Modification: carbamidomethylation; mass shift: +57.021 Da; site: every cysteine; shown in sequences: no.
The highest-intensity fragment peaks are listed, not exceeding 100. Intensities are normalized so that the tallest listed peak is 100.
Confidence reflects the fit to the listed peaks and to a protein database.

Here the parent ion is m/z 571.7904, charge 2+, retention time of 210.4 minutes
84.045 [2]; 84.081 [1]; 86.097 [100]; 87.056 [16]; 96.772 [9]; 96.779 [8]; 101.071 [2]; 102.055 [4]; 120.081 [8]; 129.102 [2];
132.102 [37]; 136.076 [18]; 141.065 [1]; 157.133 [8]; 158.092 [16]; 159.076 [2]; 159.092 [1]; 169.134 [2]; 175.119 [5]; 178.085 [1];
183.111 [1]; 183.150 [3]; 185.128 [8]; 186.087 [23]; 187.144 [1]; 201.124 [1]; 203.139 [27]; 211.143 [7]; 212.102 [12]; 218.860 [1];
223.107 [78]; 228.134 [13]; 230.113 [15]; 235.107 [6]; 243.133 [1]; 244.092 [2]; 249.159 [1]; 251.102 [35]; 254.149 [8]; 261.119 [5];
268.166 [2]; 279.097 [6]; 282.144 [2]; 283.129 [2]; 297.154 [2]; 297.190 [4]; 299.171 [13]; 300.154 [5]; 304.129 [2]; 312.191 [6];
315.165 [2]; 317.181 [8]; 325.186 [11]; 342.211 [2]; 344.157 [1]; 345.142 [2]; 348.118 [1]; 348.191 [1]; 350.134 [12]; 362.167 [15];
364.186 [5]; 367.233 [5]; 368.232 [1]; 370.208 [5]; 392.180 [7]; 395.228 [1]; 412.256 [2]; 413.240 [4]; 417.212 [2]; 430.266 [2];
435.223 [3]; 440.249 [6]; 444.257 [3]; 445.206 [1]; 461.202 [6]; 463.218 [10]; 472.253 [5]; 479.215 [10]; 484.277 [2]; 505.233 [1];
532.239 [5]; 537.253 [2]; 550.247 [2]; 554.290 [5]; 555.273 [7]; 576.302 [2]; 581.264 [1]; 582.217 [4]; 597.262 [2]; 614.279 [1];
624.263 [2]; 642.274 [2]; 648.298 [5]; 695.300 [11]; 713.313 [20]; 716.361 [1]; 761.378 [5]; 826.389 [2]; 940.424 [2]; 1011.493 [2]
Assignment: SYLDYAINAL (0.50) or SYIDYAINAL (0.50)
The sequence fits with Ile and with Leu.
Measured neutral mass: 1141.566 Da
Interpreted peaks, assuming the first: 86.097 imm L/I; 223.107 a(2); 132.102 y(1); 251.102 b(2); 203.139 y(2); 186.087 internal NA; 713.313 b(6); 136.076 imm Y; 87.056 imm N; 158.092 internal NA-CO; 299.171 y(3)-H2O; 228.134 internal IN; 350.134 internal DYA; 695.300 b(6)-H2O; 463.218 internal LDYA; 479.215 b(4); 185.128 y(2)-H2O; 317.181 y(3); 392.180 internal YLD; 461.202 b(4)-H2O; 279.097 internal DY; 235.107 internal YA; 370.208 internal AINA; 364.186 b(3); 761.378 y(7)-H2O; 300.154 y(3)-NH3; 413.240 y(4)-NH3; 826.389 b(7); 642.274 b(5); 624.263 b(5)-H2O; 412.256 y(4)-H2O; 484.277 y(5)-NH3; 430.266 y(4); 614.279 a(5); 348.191 internal YAI

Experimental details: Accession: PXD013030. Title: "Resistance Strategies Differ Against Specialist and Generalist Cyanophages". Recorded for this sample: organism: Synechococcus; treatment: cyanophage infection. The proteins were cleaved with trypsin. MS/MS on Q Exactive, fragmentation by HCD.